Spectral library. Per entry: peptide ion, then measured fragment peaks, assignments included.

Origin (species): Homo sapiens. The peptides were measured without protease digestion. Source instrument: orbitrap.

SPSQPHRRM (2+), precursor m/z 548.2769
mz 110.071 abund 11 (imm. H)
mz 112.051 abund 19
mz 129.102 abund 9
mz 136.062 abund 3
mz 136.076 abund 3
mz 157.097 abund 13 (a2)
mz 175.119 abund 3
mz 185.092 abund 11 (b2)
mz 192.077 abund 6
mz 201.123 abund 4
mz 254.114 abund 5 (b3-H2O)
mz 272.125 abund 3 (b3)
mz 289.151 abund 4
mz 311.146 abund 4
mz 382.172 abund 3 (b4-H2O)
mz 400.182 abund 3 (b4)
mz 405.802 abund 3
mz 473.752 abund 4 (b8++)
mz 582.293 abund 4 (y4-NH3)
mz 654.351 abund 4
mz 662.319 abund 3
mz 679.346 abund 42 (y5-NH3)
mz 696.372 abund 6 (y5)
mz 763.396 abund 3
mz 790.388 abund 4 (b7)
mz 807.407 abund 6 (y6-NH3)
mz 860.446 abund 4
mz 877.412 abund 3
mz 877.474 abund 6
mz 894.436 abund 16 (y7-NH3)
mz 911.463 abund 3 (y7)
mz 929.469 abund 2 (b8-NH3)
mz 934.495 abund 7
mz 947.480 abund 9
mz 964.505 abund 69
mz 991.486 abund 7 (y8-NH3)
mz 1008.515 abund 6 (y8)
mz 1065.536 abund 12
mz 1077.518 abund 9
mz 1095.546 abund 100 (precursor)
Estimated confidence: 0.99